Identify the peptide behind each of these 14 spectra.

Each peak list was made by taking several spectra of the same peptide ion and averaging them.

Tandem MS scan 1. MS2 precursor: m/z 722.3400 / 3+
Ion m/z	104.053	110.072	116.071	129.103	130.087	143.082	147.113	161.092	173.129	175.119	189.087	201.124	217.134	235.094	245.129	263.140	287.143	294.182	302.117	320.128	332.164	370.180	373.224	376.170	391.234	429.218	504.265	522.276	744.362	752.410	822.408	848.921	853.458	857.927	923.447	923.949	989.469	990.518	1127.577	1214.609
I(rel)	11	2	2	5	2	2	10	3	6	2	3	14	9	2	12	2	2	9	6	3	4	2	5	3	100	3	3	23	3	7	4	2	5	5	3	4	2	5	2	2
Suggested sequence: STMMAGVSWSHHTPYGFLR
Conf.: 99%
Modified residues: none
Chemical formula: C97H141N27O26S2
Calculated mass: 2163.9982 Da
Backbone bonds with an ion: 11 of 18
Order taken from the database: S1-T2, G6-V7, S8-W9, P14-L18
Marked peaks:
104.053  imm. M
110.072  imm. H
161.092  a2
175.119  y1
189.087  b2
302.117  b3-18
320.128  b3
376.170  int. HHT
744.362  y12^2
752.410  y6
822.408  y14^2
848.921  y15-18^2
853.458  y7
857.927  y15^2
923.447  y16^2
923.949  y16^2+i
990.518  y8
1127.577  y9
1214.609  y10

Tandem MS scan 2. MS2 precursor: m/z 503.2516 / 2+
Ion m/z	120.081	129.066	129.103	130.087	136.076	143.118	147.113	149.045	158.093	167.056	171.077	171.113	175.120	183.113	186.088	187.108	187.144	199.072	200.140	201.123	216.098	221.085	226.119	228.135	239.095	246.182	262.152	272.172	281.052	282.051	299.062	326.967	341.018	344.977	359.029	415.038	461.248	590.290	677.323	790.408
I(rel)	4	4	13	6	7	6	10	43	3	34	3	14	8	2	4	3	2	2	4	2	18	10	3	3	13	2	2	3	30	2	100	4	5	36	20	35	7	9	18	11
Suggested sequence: TNLSEAQSR
Conf.: 99%
Modified residues: none
Chemical formula: C39H68N14O17
Calculated mass: 1004.4887 Da
Backbone bonds with an ion: 6 of 8
From protein: Flagellin (fliC, P04949)
Protein positions: 447-455
Order taken from the database: T1-N2, A6-Q7
Marked peaks:
158.093  y1-17
175.120  y1
199.072  b2-17
216.098  b2
262.152  y2
461.248  y4
590.290  y5
677.323  y6
790.408  y7

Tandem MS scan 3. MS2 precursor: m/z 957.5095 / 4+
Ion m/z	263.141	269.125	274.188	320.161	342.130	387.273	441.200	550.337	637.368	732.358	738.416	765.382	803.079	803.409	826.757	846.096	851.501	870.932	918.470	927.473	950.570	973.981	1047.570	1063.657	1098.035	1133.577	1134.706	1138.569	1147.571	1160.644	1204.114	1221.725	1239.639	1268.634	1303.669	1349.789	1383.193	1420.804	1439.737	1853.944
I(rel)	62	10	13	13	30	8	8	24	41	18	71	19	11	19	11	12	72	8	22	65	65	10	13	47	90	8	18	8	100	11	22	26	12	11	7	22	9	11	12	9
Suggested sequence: TFAISPGHMNQLRAESIPEDVIAGASALVLTSYLVR
Conf.: 90%
Modified residues: none
Chemical formula: C170H276N46O52S
Calculated mass: 3826.0087 Da
Backbone bonds with an ion: 16 of 35
From protein: Guanosine-inosine kinase (gsk, P0AEW6)
Protein positions: 163-198
Order taken from the database: T1-A3, I4-S16, P18-D20, G24-A25, S26-A27, V35-R36
Marked peaks:
274.188  y2
320.161  b3
342.130  int. PED
387.273  y3
441.200  int. PEDV
550.337  y4
637.368  y5
732.358  b20^3
738.416  y6
765.382  b21^3
803.079  b22^3
803.409  b22^3+i
826.757  b23^3
851.501  y7
870.932  b16^2
918.470  b17-18^2
927.473  b17^2
950.570  y8
1063.657  y9
1098.035  b20^2
1138.569  b21-18^2
1147.571  b21^2
1204.114  b22^2
1221.725  y11
1239.639  b23^2
1303.669  b25^2
1349.789  y13
1853.944  b17

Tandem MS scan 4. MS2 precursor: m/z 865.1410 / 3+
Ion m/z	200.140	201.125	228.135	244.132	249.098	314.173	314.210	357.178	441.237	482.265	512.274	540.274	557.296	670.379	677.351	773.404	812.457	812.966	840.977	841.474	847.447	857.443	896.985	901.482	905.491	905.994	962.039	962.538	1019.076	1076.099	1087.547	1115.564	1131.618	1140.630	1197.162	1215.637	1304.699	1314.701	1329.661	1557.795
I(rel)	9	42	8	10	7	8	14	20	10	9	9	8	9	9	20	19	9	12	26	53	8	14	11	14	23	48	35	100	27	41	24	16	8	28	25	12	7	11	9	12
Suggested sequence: TVLEN[+0.9840]IIEGPVIVKGEPKEEATAR
Conf.: 90%
Modified residues: deamidation on N5
Chemical formula: C114H193N29O39
Calculated mass: 2592.4010 Da
Backbone bonds with an ion: 11 of 23
From protein: L-cystine transport system ATP-binding protein TcyN (tcyN, P37774)
Protein positions: 101-124
Order taken from the database: T1-V2, N5-I6, P10-I12, G15-E16, P17-R24
Marked peaks:
201.125  b2
244.132  int. ATA
314.210  b3
540.274  b5-18
812.457  y15^2
812.966  y15^2+i
840.977  y16^2
896.985  y17-17^2
901.482  y8
905.491  y17^2
905.994  y17^2+i
962.039  y18^2
1076.099  y20^2
1087.547  y10
1131.618  y21-18^2
1140.630  y21^2
1197.162  y22^2
1215.637  y11
1314.701  y12

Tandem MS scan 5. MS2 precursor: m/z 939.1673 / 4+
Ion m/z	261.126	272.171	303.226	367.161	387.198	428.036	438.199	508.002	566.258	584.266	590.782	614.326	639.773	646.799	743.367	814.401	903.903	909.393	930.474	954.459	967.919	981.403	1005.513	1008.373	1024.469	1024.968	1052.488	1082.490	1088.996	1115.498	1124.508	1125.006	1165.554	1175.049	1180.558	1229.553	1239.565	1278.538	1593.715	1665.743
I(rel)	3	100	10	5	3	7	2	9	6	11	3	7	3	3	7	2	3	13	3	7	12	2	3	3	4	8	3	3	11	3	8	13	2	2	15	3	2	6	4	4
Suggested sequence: TPEGQAPEEIIMDQHEEIEAVEPEAS[+79.9663]AEQVDPR
Conf.: 99%
Modified residues: phosphorylation on S26
Chemical formula: C154H242N41O64PS
Calculated mass: 3752.6401 Da
Backbone bonds with an ion: 13 of 32
From protein: Protein GrpE (grpE, P09372)
Protein positions: 8-40
Order taken from the database: T1-A6, P7-I10, I11-E17, V21-E22, P23-A25, Q29-V30, P32-R33
Marked peaks:
272.171  y2
367.161  b4-18
387.198  y3
566.258  b6-18
584.266  b6
590.782  y11-98^2
614.326  y5
639.773  y11^2
743.367  y6
814.401  y7
954.459  y9-98
967.919  b17^2
981.403  y8
1024.469  b18^2
1024.968  b18^2+i
1052.488  b10
1088.996  b19^2
1115.498  b20-18^2
1124.508  b20^2
1125.006  b20^2+i
1180.558  y11-98
1278.538  y11

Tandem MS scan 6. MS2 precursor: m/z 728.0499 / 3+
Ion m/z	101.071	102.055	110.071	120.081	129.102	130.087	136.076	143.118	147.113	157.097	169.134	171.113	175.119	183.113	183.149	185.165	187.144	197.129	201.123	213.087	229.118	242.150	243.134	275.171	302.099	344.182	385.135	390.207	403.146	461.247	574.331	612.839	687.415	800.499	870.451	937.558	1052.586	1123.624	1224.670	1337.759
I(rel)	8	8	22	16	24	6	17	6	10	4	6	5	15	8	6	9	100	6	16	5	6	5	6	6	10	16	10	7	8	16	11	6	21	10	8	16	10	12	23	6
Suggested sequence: TLEVN[+0.9840]GETITADHILIATGGR
Conf.: 99%
Modified residues: deamidation on N5
Chemical formula: C93H156N26O34
Calculated mass: 2181.1277 Da
Backbone bonds with an ion: 13 of 20
From protein: Glutathione reductase (gor, P06715)
Protein positions: 122-142
Order taken from the database: T1-E3, N5-T8, T18-G20
Marked peaks:
102.055  imm. E
110.071  imm. H
175.119  y1
187.144  a2
197.129  b2-18
201.123  int. EV-28
229.118  int. EV
243.134  int. LE
302.099  int. N[+0.9840]GE
344.182  b3
390.207  y4
403.146  int. N[+0.9840]GET
461.247  y5
574.331  y6
612.839  y12^2
687.415  y7
800.499  y8
870.451  y17^2
937.558  y9
1052.586  y10
1123.624  y11
1224.670  y12
1337.759  y13

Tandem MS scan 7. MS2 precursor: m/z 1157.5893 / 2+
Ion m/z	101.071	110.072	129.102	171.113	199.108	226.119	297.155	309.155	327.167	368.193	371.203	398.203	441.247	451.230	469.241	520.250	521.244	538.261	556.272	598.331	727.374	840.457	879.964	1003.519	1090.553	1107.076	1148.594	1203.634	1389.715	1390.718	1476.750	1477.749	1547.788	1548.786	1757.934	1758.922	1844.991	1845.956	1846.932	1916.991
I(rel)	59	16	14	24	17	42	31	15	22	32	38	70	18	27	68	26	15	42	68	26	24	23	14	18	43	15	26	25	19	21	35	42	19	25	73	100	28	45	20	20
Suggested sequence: TPQAASPLASWLSYLEN[+0.9840]LHSK
Conf.: 99%
Modified residues: deamidation on N17
Chemical formula: C105H160N26O33
Calculated mass: 2313.1641 Da
Backbone bonds with an ion: 10 of 20
From protein: Dihydrofolate synthase/folylpolyglutamate synthase (folC, P08192)
Protein positions: 6-26
Order taken from the database: P7-L8, W11-L18, H19-K21
Marked peaks:
101.071  imm. Q
110.072  imm. H
129.102  y1-18
171.113  a2
199.108  b2
226.119  int. PQ
297.155  int. PQA
309.155  b3-18
327.167  b3
368.193  int. PQAA
371.203  y3
398.203  b4
441.247  a5
451.230  b5-18
469.241  b5
538.261  b6-18
556.272  b6
879.964  y15^2
1107.076  y20^2
1148.594  precursor-18^2
1390.718  y11
1477.749  y12
1548.786  y13
1758.922  y15
1845.956  y16
1846.932  y16+i
1916.991  y17

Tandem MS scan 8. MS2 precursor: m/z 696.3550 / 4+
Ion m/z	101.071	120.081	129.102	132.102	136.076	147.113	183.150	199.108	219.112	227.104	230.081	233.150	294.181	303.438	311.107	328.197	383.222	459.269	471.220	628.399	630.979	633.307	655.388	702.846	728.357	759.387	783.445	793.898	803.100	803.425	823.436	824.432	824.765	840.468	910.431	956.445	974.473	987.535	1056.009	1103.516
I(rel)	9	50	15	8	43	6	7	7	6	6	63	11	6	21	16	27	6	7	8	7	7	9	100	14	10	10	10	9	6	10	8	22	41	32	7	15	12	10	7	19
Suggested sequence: TFSQTKNDQLKEPMFFGQPVNVAR
Conf.: 90%
Modified residues: none
Chemical formula: C124H192N34O37S
Calculated mass: 2781.3908 Da
Backbone bonds with an ion: 6 of 23
From protein: Ribonucleoside-diphosphate reductase 1 subunit beta (nrdB, P69924)
Protein positions: 5-28
Order taken from the database: T1-P13, M14-F15, P19-V20, N21-R24
Marked peaks:
101.071  imm. Q
120.081  imm. F
328.197  y6^2
459.269  y4
471.220  int. NDQL
655.388  y6
759.387  b13^2
783.445  y7
823.436  y8-17
840.468  y8
987.535  y9

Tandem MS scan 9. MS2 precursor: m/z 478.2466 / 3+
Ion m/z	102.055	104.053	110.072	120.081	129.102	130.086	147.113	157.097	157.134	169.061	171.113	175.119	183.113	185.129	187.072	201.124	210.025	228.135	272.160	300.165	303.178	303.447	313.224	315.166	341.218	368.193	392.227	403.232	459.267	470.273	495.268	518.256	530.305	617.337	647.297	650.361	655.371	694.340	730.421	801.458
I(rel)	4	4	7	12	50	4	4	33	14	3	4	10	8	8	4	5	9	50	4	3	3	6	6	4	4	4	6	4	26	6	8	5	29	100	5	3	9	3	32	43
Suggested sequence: TKSETFMIPNHK
Conf.: 90%
Modified residues: none
Chemical formula: C63H101N17O19S
Calculated mass: 1431.7180 Da
Backbone bonds with an ion: 4 of 11
Order taken from the database: T1-F6, M7-I8, N10-H11
Marked peaks:
102.055  imm. E
104.053  imm. M
110.072  imm. H
120.081  imm. F
129.102  y1-18
130.086  y1-17
147.113  y1
300.165  b3-17
495.268  y4
518.256  b9^2
694.340  b6

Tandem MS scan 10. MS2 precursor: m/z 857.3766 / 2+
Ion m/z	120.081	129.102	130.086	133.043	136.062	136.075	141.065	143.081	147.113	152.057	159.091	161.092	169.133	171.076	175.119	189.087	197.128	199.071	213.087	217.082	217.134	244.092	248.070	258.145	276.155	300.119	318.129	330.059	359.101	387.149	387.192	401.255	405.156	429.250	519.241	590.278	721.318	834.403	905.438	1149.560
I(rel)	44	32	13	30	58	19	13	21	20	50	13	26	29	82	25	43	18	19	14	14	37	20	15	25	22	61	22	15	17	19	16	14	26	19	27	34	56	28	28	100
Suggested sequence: STESC[+57.0215]PFAIMANEEK
Conf.: 99%
Modified residues: carbamidomethylation on C5
Chemical formula: C71H112N18O27S2
Calculated mass: 1712.7386 Da
Backbone bonds with an ion: 11 of 14
From protein: GMP synthase [glutamine-hydrolyzing] (guaA, P04079)
Protein positions: 159-173
Order taken from the database: S1-T2, P6-F7, N12-E13
Marked peaks:
120.081  imm. F
129.102  y1-18
130.086  y1-17
133.043  imm. C(cam)
147.113  y1
161.092  a2
171.076  b2-18
189.087  b2
199.071  int. ES-18
217.082  int. ES
244.092  int. NE
248.070  int. SC[+57.0215]
258.145  y2-18
276.155  y2
300.119  b3-18
318.129  b3
387.149  b4-18
387.192  y3-18
405.156  b4
429.250  int. PFAI
519.241  y4
590.278  y5
721.318  y6
834.403  y7
905.438  y8
1149.560  y10

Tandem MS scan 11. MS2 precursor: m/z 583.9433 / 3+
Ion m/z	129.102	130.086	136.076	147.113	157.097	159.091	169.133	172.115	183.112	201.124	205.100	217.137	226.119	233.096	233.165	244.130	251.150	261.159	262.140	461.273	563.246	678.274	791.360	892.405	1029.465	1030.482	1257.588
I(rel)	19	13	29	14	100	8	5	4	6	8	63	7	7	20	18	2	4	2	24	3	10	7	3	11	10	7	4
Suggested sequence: TMLFN[+0.9840]IHTLDWDDK
Conf.: 99%
Modified residues: deamidation on N5
Chemical formula: C79H116N18O25S
Calculated mass: 1748.8080 Da
Backbone bonds with an ion: 8 of 13
From protein: Glycerol kinase (glpK, P0A6F3)
Protein positions: 190-203
Order taken from the database: T1-M2, L3-I6, W11-D12
Marked peaks:
129.102  y1-18
130.086  y1-17
147.113  y1
159.091  imm. W
205.100  a2
233.096  b2
233.165  int. LF-28
244.130  y2-18
251.150  int. IH
261.159  int. LF
262.140  y2
563.246  y4
678.274  y5
791.360  y6
892.405  y7
1029.465  y8
1030.482  y8+i

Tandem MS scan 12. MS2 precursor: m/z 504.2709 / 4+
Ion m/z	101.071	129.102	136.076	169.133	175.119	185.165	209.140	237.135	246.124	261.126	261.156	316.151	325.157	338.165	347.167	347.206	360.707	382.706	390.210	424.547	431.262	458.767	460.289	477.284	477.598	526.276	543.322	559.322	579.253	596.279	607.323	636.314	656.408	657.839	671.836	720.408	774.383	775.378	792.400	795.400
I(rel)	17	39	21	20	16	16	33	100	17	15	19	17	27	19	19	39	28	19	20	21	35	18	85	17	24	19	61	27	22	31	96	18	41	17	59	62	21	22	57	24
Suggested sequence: SWKLNERHYGALQGLNK
Conf.: 90%
Modified residues: none
Chemical formula: C90H140N28O25
Calculated mass: 2013.0544 Da
Backbone bonds with an ion: 6 of 16
From protein: 2,3-bisphosphoglycerate-dependent phosphoglycerate mutase (gpmA, P62707)
Protein positions: 84-100
Order taken from the database: S1-H8, Y9-G10, G14-L15, N16-K17
Marked peaks:
101.071  imm. Q
129.102  y1-18
136.076  imm. Y
246.124  a2
261.156  y2
424.547  b10^3
431.262  y4
526.276  b8^2
559.322  y5
636.314  b10^2
671.836  b11^2
792.400  b13^2

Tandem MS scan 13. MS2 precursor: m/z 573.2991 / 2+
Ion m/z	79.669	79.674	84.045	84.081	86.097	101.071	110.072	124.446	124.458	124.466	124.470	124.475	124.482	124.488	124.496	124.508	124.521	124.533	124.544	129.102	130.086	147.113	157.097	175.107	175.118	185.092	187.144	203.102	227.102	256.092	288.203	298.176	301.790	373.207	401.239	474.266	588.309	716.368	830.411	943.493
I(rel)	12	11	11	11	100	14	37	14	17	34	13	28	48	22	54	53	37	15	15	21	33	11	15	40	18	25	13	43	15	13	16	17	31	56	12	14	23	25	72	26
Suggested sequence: TTINQNGELR
Conf.: 99%
Modified residues: none
Chemical formula: C46H80N16O18
Calculated mass: 1144.5836 Da
Backbone bonds with an ion: 7 of 9
Order taken from the database: G7-E8
Marked peaks:
84.045  imm. E-18
86.097  imm. L/I
101.071  imm. Q
175.107  a2
175.118  y1
185.092  b2-18
203.102  b2
288.203  y2
298.176  b3-18
474.266  y4
588.309  y5
716.368  y6
830.411  y7
943.493  y8

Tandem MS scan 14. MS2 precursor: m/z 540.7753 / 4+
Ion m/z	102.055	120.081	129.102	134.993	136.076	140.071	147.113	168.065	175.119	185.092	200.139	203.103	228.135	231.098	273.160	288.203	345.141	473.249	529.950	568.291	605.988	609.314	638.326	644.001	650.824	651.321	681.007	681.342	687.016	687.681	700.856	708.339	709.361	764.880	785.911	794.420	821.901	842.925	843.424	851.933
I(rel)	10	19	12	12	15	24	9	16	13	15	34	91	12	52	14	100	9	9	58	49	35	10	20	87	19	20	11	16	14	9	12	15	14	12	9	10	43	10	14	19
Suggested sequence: TENLDGIVAWSSRDRGDLR
Conf.: 90%
Modified residues: none
Chemical formula: C90H146N30O32
Calculated mass: 2159.0719 Da
Backbone bonds with an ion: 8 of 18
Order taken from the database: G6-I7, V8-D17
Marked peaks:
102.055  imm. E
175.119  y1
200.139  int. NL-28
203.103  a2
228.135  int. NL
231.098  b2
288.203  y2
345.141  b3
473.249  y12^3
529.950  y14^3
568.291  y15^3
605.988  y16^3
644.001  y17^3
650.824  y11-18^2
651.321  y11-17^2
687.016  y18^3
700.856  y12-17^2
785.911  y14-17^2
794.420  y14^2
842.925  y15-18^2
843.424  y15-17^2
851.933  y15^2

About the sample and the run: The biological source of the sample is Escherichia coli. The peptide ions were fragmented by HCD.